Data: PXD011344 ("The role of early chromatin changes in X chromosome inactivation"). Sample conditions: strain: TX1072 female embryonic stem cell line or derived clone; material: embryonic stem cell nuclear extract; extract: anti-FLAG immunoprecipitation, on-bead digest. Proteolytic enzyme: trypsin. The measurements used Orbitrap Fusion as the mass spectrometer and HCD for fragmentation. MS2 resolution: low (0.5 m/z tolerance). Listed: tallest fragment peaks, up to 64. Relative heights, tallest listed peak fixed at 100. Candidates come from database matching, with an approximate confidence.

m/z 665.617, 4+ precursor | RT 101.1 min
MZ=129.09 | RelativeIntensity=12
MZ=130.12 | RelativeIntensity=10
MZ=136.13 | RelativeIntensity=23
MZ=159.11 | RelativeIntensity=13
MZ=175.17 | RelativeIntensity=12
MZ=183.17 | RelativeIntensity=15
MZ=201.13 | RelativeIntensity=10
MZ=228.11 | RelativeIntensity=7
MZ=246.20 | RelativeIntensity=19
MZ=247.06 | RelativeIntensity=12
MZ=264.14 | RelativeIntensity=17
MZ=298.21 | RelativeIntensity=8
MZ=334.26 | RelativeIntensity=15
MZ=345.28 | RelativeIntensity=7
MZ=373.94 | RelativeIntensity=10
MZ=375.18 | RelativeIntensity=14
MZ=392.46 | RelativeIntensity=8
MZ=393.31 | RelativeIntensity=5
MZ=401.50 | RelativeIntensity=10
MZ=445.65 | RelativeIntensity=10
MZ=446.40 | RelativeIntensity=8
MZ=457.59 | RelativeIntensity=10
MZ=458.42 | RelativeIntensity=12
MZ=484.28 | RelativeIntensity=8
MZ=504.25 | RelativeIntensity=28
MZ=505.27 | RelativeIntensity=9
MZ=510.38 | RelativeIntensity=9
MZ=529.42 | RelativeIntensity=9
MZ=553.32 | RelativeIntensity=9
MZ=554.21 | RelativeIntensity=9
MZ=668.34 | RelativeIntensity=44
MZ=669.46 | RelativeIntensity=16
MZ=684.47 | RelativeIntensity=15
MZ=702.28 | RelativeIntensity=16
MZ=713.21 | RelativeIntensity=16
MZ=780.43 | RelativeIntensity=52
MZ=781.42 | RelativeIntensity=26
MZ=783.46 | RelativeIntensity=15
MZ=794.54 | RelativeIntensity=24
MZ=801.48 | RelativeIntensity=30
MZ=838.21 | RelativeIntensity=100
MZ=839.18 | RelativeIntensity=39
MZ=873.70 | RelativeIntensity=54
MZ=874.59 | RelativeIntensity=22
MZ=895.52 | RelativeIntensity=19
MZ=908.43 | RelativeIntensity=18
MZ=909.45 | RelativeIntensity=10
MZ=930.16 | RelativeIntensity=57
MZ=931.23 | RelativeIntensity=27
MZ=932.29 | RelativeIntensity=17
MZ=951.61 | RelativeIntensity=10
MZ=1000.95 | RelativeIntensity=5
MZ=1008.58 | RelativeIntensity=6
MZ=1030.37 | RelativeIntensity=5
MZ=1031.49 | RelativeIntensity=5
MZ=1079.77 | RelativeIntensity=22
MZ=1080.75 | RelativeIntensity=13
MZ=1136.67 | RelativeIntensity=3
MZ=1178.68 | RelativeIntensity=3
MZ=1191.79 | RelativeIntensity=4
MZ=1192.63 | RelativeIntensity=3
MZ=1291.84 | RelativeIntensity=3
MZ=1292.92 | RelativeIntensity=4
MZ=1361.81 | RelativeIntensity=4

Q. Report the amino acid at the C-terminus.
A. It is arginine (R).

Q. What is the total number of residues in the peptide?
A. Its length is 23 residues.

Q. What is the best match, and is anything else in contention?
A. QYPISLVLAPTRELAVQIYEEAR
Confidence: 99%
Also possible: none close

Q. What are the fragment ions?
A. 136.13: immonium Y, 175.17: y1, 228.11: y2-H2O, 246.20: y2, 264.14: a2, 334.26: y5 2+, 375.18: y3, 484.28: b4-H2O, 504.25: y4, 505.27: y4 13C, 684.47: b6-H2O, 702.28: b6, 780.43: y6, 781.42: y6 13C, 783.46: b7-H2O, 801.48: b7, 838.21: y14 2+, 873.70: y15 2+, 908.43: y7, 909.45: y7 13C, 930.16: y16 2+, 1079.77: y19 2+, 1191.79: y10, 1192.63: y10 13C

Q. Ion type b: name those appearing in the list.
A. b6 and b7.

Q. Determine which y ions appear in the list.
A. y1, y2, y3, y4, y5, y6, y7, y10, y14, y15, y16 and y19.

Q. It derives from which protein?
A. Putative ATP-dependent RNA helicase Pl10 (D1Pas1, P16381), residues 264 to 286; number of other genes with the same peptide: 2.